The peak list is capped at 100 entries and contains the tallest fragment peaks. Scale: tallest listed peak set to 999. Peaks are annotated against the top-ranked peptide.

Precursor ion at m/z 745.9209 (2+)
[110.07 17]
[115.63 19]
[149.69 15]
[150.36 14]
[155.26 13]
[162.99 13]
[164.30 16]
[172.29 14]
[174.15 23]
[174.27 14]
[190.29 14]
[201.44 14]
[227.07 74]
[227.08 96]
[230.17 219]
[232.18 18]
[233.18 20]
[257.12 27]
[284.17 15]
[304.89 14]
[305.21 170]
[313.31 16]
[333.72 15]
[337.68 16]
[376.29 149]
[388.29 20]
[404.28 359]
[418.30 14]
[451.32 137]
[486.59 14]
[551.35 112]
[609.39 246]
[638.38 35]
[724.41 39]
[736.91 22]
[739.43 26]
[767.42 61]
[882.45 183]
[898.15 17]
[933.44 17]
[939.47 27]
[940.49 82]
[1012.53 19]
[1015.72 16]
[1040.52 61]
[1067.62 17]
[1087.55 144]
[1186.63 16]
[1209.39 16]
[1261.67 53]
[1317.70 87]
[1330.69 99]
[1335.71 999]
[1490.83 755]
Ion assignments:
1490.83 prec
404.28 b1
609.39 y3
882.45 b5
305.21 whole tag
376.29 a1
1087.55 y7
451.32 y1
551.35 b2
940.49 y6
1040.52 b7
767.42 b4
724.41 y4
638.38 b3
939.47 b6
739.43 a4
736.91 prec-H2O(2+)
1012.53 a7
Call: (tmtpro)-VFSEDGTK(tmtpro) 99%
Elemental formula: C54[13C]14H109N11[15N]4O21 | Error: -0.1 ppm | Matched intensity: 56% | Measured neutral mass: 1489.827 Da | Specificity: one end was not made by the enzyme | Residues the ladder does not order: none

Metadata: The protease here was trypsin. Analysis was carried out on Orbitrap Exploris 480. Fragments with a clear isotope pattern were recalculated as singly charged ions.